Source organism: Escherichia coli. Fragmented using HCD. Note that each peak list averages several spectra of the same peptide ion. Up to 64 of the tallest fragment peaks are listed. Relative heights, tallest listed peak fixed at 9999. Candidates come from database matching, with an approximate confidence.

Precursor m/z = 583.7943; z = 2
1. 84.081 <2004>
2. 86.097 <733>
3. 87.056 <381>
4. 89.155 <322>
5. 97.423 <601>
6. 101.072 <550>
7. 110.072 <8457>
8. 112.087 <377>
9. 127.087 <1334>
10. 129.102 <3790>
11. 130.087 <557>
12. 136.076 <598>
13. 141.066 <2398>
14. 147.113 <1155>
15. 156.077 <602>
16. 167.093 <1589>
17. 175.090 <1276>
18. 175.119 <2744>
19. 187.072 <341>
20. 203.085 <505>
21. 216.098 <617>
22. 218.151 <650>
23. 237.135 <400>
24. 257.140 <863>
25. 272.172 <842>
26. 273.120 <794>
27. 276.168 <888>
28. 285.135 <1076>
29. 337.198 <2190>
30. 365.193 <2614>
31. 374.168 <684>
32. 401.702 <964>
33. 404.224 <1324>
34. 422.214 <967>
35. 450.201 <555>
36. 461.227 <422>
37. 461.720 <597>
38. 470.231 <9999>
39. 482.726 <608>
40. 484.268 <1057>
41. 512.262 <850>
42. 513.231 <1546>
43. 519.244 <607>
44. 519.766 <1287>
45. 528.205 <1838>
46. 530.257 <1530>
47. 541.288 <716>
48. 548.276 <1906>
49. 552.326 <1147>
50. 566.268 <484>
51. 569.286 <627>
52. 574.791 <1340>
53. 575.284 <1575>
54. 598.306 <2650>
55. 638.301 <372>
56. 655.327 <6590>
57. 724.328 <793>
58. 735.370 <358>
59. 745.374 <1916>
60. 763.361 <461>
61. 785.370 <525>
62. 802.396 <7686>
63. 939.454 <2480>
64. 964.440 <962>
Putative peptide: AGVHFGH[Carbamidomethyl]QTR
Confidence: very high
Chemical formula: C50H75N19O14
Explained intensity: 65%
Bonds covered: 9 of 9
Protein match: Small ribosomal subunit protein uS2 (rpsB, P0A7V0)
Taxon: Escherichia coli
Residues whose order the peaks leave open: none
Assigned peaks: 101.072: a2+, 110.072: imm(H), 112.087: imm(R-NH3), 175.119: y1+, 237.135: internal VH, 257.140: internal HF-CO, 276.168: y2+, 285.135: internal HF, 337.198: a4+, 365.193: b4+, 401.702: y6++, 404.224: y3+, 461.227: y7-H2O++, 461.720: y7-NH3++, 470.231: y7++, 484.268: a5+, 512.262: b5+, 519.766: y8++, 541.288: a6+, 548.276: y9++, 569.286: b6+, 574.791: precursor-H2O++, 575.284: precursor-NH3++, 598.306: y4+, 638.301: y5-NH3+, 655.327: y5+, 735.370: a7+, 763.361: b7+, 785.370: y6-NH3+, 802.396: y6+, 939.454: y7+